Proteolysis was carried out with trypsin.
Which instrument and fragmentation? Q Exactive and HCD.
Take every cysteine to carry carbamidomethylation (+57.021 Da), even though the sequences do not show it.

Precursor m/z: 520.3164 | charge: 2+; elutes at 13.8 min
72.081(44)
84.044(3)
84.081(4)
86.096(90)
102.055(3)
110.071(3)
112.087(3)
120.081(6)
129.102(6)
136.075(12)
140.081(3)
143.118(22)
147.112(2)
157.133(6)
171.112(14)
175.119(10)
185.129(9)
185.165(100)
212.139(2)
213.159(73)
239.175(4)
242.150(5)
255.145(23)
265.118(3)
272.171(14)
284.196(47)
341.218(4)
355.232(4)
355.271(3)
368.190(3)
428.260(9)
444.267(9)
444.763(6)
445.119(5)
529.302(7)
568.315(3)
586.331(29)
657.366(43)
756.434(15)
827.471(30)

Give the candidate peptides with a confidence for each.
VIAVAGTGVPR, high

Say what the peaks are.
- y1, 175.119
- y2, 272.171
- y4, 428.260
- y6, 586.331
- y7, 657.366
- y8, 756.434
- y9, 827.471
- b2, 213.159
- b3, 284.196
- y2-NH3, 255.145
- y6-H2O, 568.315
- a2, 185.165
- AV-CO internal, 143.118
- IA-CO internal, 157.133
- AV internal, 171.112
- IA internal, 185.129
- AVA internal, 242.150
- IAVA internal, 355.232
- imm. V, 72.081
- imm. L/I, 86.096
- imm. R-NH3, 112.087

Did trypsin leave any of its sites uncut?
The peptide contains none.